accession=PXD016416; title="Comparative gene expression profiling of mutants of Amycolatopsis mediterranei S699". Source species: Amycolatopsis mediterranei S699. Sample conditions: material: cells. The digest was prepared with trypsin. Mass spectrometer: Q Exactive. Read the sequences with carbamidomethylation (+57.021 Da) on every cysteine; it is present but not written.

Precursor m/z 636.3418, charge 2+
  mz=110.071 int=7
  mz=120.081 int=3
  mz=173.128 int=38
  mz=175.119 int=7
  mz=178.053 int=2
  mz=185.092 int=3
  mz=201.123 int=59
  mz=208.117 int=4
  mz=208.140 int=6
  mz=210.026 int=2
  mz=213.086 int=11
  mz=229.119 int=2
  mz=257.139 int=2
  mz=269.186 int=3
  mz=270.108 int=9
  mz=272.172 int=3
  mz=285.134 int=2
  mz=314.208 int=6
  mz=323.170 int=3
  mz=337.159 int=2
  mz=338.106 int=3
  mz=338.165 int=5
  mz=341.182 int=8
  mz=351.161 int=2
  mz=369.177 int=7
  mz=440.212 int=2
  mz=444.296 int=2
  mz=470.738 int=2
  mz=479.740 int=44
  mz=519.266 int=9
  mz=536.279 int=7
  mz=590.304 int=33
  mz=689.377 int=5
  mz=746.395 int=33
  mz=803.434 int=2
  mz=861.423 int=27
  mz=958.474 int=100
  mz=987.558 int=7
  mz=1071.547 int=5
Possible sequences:
* SLLPDGVASAWR, probability 99%
Calculated mass: 1270.6670 Da
Bond coverage: 8 of 11
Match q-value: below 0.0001
Source protein: Trk system potassium uptake protein TrkA (RAM_13275, A0A9R0U835)
Protein's organism: Amycolatopsis mediterranei
Precursor neutral mass: 1270.669 Da
Stretches of unproven order: S1-L2, S9-W11
Marked peaks:
mz,ion
958.474,y9
201.123,b2
479.740,y9^2+
173.128,a2
746.395,y7
590.304,y5
861.423,y8
213.086,internal PD
519.266,y4
270.108,internal PDG
175.119,y1
369.177,internal PDGV
536.279,y10^2+
314.208,b3
1071.547,y10
689.377,y6
185.092,internal PD-CO
440.212,internal PDGVA
470.738,y9-H2O^2+